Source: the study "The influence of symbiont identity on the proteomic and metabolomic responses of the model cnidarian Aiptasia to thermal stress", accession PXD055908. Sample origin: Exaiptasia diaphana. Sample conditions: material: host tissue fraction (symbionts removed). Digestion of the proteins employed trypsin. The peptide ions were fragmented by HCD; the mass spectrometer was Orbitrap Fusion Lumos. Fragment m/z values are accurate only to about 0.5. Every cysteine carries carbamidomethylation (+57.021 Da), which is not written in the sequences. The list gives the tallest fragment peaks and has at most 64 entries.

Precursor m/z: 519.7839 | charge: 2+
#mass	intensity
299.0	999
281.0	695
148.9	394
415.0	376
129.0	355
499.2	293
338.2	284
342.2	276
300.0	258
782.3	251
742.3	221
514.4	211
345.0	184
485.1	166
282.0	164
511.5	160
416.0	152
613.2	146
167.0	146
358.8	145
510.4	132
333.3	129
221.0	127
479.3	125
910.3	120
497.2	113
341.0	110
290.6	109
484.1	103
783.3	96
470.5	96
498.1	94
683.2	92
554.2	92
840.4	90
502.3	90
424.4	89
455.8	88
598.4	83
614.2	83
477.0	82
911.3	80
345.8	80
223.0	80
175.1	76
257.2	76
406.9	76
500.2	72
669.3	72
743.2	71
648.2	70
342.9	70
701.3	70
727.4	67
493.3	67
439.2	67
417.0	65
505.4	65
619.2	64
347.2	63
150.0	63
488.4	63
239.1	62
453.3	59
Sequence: KKLDTDYR
Certainty: confident
Modified residues: none | Chemical formula: C45H75N13O15 | Mass error: +2.6 ppm | Matched intensity: 20% | Cleavages seen: 7 of 7 | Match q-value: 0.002 | Protein match: Dolichyl-diphosphooligosaccharide--protein glycosyltransferase subunit 1 (A0A913YBF1) | Position in protein: 513-520 | Protein's organism: Exaiptasia diaphana | Precursor neutral mass: 1037.553 Da | Order not shown by the fragments: none
Peak identities:
m/z 175.1: y1
m/z 239.1: b2-H2O
m/z 257.2: b2
m/z 338.2: y2
m/z 342.2: a3
m/z 453.3: y3
m/z 455.8: y7++
m/z 485.1: b4
m/z 554.2: y4
m/z 669.3: y5
m/z 683.2: b6-H2O
m/z 701.3: b6
m/z 782.3: y6
m/z 783.3: y6 isotope
m/z 910.3: y7
m/z 911.3: y7 isotope